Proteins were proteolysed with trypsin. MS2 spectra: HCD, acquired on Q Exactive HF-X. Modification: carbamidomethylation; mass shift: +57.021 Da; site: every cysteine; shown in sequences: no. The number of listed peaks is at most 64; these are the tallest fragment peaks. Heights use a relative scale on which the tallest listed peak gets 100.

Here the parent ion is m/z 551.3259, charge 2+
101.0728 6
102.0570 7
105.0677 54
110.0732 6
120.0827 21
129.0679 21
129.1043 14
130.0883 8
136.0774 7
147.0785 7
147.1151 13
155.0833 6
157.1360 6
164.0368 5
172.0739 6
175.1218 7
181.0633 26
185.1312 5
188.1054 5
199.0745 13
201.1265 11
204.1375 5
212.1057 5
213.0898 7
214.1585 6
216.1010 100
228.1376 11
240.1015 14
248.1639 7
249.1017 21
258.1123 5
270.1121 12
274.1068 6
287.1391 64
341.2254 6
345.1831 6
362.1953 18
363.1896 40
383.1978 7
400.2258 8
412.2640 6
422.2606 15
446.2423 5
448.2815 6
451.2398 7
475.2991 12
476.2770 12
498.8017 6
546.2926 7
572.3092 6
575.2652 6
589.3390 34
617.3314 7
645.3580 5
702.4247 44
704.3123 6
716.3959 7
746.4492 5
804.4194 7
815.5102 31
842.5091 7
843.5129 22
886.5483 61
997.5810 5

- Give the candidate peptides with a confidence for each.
  SQALINLNTK (confidence 99%)

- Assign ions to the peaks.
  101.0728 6 imm Q
102.0570 7 none
105.0677 54 none
110.0732 6 none
120.0827 21 none
129.0679 21 none
129.1043 14 y1-H2O
130.0883 8 y1-NH3
136.0774 7 none
147.0785 7 none
147.1151 13 y1
155.0833 6 none
157.1360 6 internal AL-CO
164.0368 5 none
172.0739 6 none
175.1218 7 none
181.0633 26 none
185.1312 5 internal AL
188.1054 5 a2
199.0745 13 b2-NH3
201.1265 11 none
204.1375 5 none
212.1057 5 none
213.0898 7 none
214.1585 6 none
216.1010 100 b2
228.1376 11 internal IN
240.1015 14 none
248.1639 7 y2
249.1017 21 none
258.1123 5 none
270.1121 12 b3-NH3
274.1068 6 none
287.1391 64 b3
341.2254 6 internal LIN
345.1831 6 y3-NH3
362.1953 18 none
363.1896 40 none
383.1978 7 b4-NH3
400.2258 8 b4
412.2640 6 internal ALIN
422.2606 15 none
446.2423 5 none
448.2815 6 none
451.2398 7 none
475.2991 12 y4
476.2770 12 none
498.8017 6 y9-H2O^2
546.2926 7 none
572.3092 6 y5-NH3
575.2652 6 none
589.3390 34 y5
617.3314 7 none
645.3580 5 none
702.4247 44 y6
704.3123 6 none
716.3959 7 none
746.4492 5 none
804.4194 7 none
815.5102 31 y7
842.5091 7 none
843.5129 22 none
886.5483 61 y8
997.5810 5 y9-NH3

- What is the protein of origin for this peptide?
  DUF1444 domain-containing protein (BTBSAS_110007, A0A2X0QR78, Brochothrix thermosphacta), residues 147 to 156 (shared; other genes: 1).

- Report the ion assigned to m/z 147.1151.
  m/z 147.1151 corresponds to y1, i.e. the last residue (K), charge 1+.

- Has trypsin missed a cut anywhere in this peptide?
  No.